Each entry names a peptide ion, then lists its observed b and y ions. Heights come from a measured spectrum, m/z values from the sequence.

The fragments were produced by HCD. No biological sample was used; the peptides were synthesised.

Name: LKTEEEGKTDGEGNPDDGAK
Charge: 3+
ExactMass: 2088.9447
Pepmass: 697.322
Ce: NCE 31
MZ: [147.113,218.150,242.186,275.171,301.643,343.234,390.198,472.277,505.225,508.767,566.280,601.319,602.278,652.292,659.312,680.802,687.823,716.321,730.362,744.844,745.324,773.342,787.383,809.845,850.884,874.366,902.385,908.398,915.478,924.890,936.908,959.406,988.938,1074.433,1175.481,1303.576,1360.598]
intensity: [75,12,336,173,30,62,111,19,18,14,73,31,220,28,35,99,56,37,26,68,132,130,18,130,25,160,45,49,32,999,15,168,44,70,69,15,26]
assignment: ["y(1)","y(2)","b(2)","y(3)","y(6)^2","b(3)","y(4)","b(4)","y(5)","b(9)^2","b(10)^2","b(5)","y(6)","y(13)^2","b(12)^2","y(14)^2","b(13)^2","y(7)","b(6)","b(14)^2","y(15)^2","y(8)","b(7)","y(16)^2","b(16)^2","y(17)^2","y(9)","b(17)^2","b(8)","y(18)^2","b(18)^2","y(10)","y(19)^2","y(11)","y(12)","y(13)","y(14)"]

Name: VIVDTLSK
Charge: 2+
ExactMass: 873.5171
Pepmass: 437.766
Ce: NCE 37
MZ: [147.113,213.160,234.145,347.229,448.277,563.304,662.372,775.456]
intensity: [187,433,999,311,478,368,716,113]
assignment: ["y(1)","b(2)","y(2)","y(3)","y(4)","y(5)","y(6)","y(7)"]

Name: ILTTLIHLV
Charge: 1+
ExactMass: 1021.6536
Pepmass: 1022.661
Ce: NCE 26
MZ: [368.229,481.313,542.355,594.397,792.498,905.582]
intensity: [818,199,307,141,827,999]
assignment: ["y(3)","y(4)","b(5)","y(5)","b(7)","b(8)"]

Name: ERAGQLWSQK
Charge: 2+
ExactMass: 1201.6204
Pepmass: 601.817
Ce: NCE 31
MZ: [147.113,275.171,286.151,362.203,421.219,459.246,464.735,528.765,537.296,542.268,548.283,655.352,841.432,846.447,917.484,928.464,1056.522]
intensity: [789,344,122,810,119,106,126,95,574,253,381,870,999,204,181,742,485]
assignment: ["y(1)","y(2)","b(2)","y(3)","b(7)^2","y(8)^2","b(8)^2","b(9)^2","y(9)^2","b(5)","y(4)","b(6)","b(7)","y(7)","y(8)","b(8)","b(9)"]

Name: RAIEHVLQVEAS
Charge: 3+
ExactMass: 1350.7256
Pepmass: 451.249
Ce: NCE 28
MZ: [106.050,177.087,304.169,353.703,410.245,470.272,474.275,523.809,588.330,607.331,623.849,706.399,819.484,947.542]
intensity: [134,177,176,309,266,75,999,270,181,177,13,139,153,49]
assignment: ["y(1)","y(2)","b(5)^2","b(6)^2","b(7)^2","b(4)","b(8)^2","b(9)^2","b(10)^2","b(5)","b(11)^2","b(6)","b(7)","b(8)"]